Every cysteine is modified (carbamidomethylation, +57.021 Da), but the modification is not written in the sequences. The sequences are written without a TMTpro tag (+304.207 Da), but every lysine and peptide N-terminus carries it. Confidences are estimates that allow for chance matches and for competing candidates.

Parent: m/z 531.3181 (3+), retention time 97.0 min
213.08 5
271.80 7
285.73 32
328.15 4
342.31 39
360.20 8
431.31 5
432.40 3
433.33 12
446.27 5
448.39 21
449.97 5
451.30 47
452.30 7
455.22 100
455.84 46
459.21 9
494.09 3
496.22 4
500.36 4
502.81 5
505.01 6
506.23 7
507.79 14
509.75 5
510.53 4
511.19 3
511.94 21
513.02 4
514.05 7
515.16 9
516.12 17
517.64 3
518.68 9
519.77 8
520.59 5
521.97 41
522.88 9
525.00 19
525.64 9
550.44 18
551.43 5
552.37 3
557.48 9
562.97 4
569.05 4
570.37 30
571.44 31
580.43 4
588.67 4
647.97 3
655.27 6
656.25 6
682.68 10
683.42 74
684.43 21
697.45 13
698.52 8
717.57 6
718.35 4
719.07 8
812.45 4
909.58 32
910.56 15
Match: QHLPDFVK (confidence 99%)
Modified residues: only the fixed ones | Formula: C62[13C]14H120N14[15N]4O18 | Calculated mass: 1590.9379 Da | Precursor error: -3.4 ppm | Explained intensity: 64% | Backbone bonds with an ion: 7 of 7 | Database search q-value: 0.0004 | Measured neutral mass: 1590.932 Da
Annotation: {"285.73": "b2++", "342.31": "b3++", "433.33": "b1+", "448.39": "b5++", "451.30": "y1+", "452.30": "y1+ M+1", "455.22": "y5++", "511.94": "y6++", "521.97": "b6++", "525.64": "precursor-H2O+++", "550.44": "y2+", "551.43": "y2+ M+1", "570.37": "b2+", "571.44": "b7++", "580.43": "y7++", "683.42": "b3+", "684.43": "b3+ M+1", "697.45": "y3+", "812.45": "y4+", "909.58": "y5+", "910.56": "y5+ M+1"}

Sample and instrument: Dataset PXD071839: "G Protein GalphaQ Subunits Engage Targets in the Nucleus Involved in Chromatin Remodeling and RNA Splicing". Origin (species): Homo sapiens. Recorded for this sample: strain: HEK293A; material: cells; extract: streptavidin pulldown of biotinylated proteins; multiplexed conditions: Galphaq(Q209L)-TurboID, Galphaq(wild type)-TurboID, TurboID-CaaX control. The sample was digested using trypsin. Instrument: Orbitrap Fusion (fragmentation by CID). Fragment tolerance: 0.5 m/z.